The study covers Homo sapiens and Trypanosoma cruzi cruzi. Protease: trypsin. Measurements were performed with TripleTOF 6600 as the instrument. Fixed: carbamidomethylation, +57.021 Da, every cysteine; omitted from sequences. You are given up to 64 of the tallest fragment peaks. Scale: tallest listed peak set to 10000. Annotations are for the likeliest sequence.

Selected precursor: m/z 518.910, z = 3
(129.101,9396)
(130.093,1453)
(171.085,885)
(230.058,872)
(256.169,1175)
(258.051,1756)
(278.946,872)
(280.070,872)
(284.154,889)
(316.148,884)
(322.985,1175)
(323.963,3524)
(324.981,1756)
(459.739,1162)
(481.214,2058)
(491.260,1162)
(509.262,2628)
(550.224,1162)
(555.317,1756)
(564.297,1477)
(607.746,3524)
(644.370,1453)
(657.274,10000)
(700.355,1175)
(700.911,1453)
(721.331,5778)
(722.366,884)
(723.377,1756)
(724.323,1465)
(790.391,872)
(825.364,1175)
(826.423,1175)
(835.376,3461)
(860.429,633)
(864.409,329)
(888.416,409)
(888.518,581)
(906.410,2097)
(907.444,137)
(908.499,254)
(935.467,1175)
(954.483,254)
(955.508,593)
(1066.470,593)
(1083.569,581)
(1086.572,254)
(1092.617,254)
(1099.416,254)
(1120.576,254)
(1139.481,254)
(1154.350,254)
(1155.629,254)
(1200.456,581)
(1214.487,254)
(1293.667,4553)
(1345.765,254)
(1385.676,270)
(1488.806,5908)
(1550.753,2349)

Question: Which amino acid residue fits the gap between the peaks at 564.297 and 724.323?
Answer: The gap is 160.026, which matches cysteine (C) with carbamidomethylation, residue mass 160.031.

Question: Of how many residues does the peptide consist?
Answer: It contains 12 residues.

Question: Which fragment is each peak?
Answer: 550.224 is y8(2+), 564.297 is y4, 607.746 is y9(2+), 657.274 is y10(2+), 721.331 is y11(2+), 724.323 is y5, 825.364 is y6, 1214.487 is y9

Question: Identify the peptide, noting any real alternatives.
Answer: IKVDCNTCTCKR
Match probability: 99%

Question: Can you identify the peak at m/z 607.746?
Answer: It is y9(2+) at m/z 607.746: the last 9 residues (DCNTCTCKR), charge 2+.

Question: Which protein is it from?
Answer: Mucin-2 (MUC2, Q02817, Homo sapiens), residues 835 to 846.

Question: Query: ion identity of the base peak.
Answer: m/z 657.274 = y10(2+); the last 10 residues (VDCNTCTCKR), charge 2+.

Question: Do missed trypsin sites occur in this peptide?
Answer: After K2 and K11; 2 in total.